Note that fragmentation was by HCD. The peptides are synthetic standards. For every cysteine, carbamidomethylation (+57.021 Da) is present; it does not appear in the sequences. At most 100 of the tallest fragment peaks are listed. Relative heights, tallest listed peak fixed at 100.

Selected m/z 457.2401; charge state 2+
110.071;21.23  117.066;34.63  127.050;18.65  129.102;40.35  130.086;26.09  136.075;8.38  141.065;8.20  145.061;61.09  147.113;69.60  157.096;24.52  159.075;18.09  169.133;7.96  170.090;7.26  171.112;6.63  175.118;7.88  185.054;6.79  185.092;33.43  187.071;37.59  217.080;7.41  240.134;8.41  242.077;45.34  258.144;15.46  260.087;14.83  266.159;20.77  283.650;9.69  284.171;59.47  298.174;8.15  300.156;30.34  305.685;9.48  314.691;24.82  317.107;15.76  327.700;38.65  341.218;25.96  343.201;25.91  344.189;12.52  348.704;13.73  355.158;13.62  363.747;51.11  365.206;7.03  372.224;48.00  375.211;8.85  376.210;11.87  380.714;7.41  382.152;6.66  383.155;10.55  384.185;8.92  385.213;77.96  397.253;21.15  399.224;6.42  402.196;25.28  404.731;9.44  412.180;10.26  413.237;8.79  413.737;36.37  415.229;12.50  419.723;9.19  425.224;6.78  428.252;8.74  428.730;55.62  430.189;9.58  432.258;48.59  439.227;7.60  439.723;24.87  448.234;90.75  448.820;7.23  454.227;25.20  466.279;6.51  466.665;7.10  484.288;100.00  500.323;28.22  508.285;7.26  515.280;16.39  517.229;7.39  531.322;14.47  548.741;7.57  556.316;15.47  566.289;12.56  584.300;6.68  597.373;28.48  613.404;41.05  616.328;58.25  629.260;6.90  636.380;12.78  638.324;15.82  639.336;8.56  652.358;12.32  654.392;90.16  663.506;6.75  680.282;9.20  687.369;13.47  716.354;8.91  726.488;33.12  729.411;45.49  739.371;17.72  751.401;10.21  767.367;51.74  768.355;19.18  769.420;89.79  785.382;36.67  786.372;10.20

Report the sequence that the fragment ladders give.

Precursor (2+) at m/z 457.2401: neutral mass 912.466 Da.

Take water plus a proton (19.018) as the start and read the y series from the C-terminus:
y1 147.113: +128.095 = K
y2 284.171: +137.058 = H
y3 397.253: +113.082 = L/I
y4 484.288: +87.035 = S
y5 597.373: +113.085 = L/I
y6 654.392: +57.019 = G
y7 769.420: +115.028 = D
Difference between MH+ and the last y ion: 144.05 = perhaps G + S (order unknown)

With a proton (1.007) as the starting point, the b ladder from the N-terminus reads:
b2 145.061: +144.054 = perhaps G + S (order unknown)
b3 260.087: +115.026 = D
b4 317.107: +57.020 = G
b5 430.189: +113.082 = L/I
b6 517.229: +87.040 = S
b8 767.367: +250.138 = perhaps H + L/I (order unknown)
Interval from the last b ion to the full peptide (MH+ less H2O): 128.10 = K

These singly charged ions give only part of the sequence: [gap 144.054]DGLSLHK. L stands for leucine or isoleucine, which have the same mass.

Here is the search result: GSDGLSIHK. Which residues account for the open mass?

Gap 144.054 -> GS (144.053)
Its calculated mass is 912.466 Da, and the precursor gives 912.466.

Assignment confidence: 99%
Ion assignments:
110.071	imm H
117.066	a2
127.050	b2-18
129.102	y1-18
130.086	y1-17
145.061	b2
147.113	y1
171.112	internal GL
240.134	internal GLS-18
242.077	b3-18
258.144	internal GLS
260.087	b3
266.159	y2-18
284.171	y2
317.107	b4
327.700	y6^2
376.210	y7-18^2
384.185	b8^2
385.213	y7^2
397.253	y3
402.196	a5
412.180	b5-18
419.723	y8-18^2
428.730	y8^2
430.189	b5
448.234	precursor-18^2
466.279	y4-18
484.288	y4
517.229	b6
597.373	y5
636.380	y6-18
654.392	y6
739.371	a8
751.401	y7-18
767.367	b8
769.420	y7